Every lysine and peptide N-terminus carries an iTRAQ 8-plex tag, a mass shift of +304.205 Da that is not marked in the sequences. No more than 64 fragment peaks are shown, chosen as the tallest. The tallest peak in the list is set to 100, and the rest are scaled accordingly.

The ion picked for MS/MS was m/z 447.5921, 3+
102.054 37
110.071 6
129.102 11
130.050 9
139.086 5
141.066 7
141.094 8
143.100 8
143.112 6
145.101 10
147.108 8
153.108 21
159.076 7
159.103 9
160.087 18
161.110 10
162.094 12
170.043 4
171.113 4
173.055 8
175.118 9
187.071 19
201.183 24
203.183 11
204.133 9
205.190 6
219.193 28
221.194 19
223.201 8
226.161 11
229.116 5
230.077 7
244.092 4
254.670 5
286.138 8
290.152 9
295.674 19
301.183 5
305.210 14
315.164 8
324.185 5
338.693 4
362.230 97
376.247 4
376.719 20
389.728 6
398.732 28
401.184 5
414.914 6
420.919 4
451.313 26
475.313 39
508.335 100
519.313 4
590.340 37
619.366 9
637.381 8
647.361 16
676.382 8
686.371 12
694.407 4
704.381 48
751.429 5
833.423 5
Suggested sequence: GIDGGEGK (prob. 99%)
Chemical formula: C43[13C]14H97N15[15N]2O19
Calculated mass: 1339.7557 Da
Mass error: -0.9 ppm
Share of listed intensity explained: 57%
Bonds covered: 7 of 7
Neutral mass: 1339.754 Da
Specificity: one end was not made by the enzyme
Order not shown by the fragments: none
Peak annotations:
508.335,y2
362.230,b1
704.381,b5
475.313,b2
590.340,b3
102.054,E immonium
451.313,y1
187.071,int GE
647.361,b4
305.210,whole tag
686.371,b5-H2O
226.161,y1++
619.366,y3-H2O
173.055,int DG
637.381,y3
286.138,int IDG
676.382,y4-H2O
230.077,int DGG
159.076,int GE-CO
254.670,y2++
229.116,int ID
833.423,b6
244.092,int GGE
338.693,y4-H2O++

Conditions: The sample was obtained from Phaeodactylum tricornutum. Conditions of this sample: material: cells. Proteins were subjected to digestion with trypsin. Acquired on LTQ Orbitrap Velos.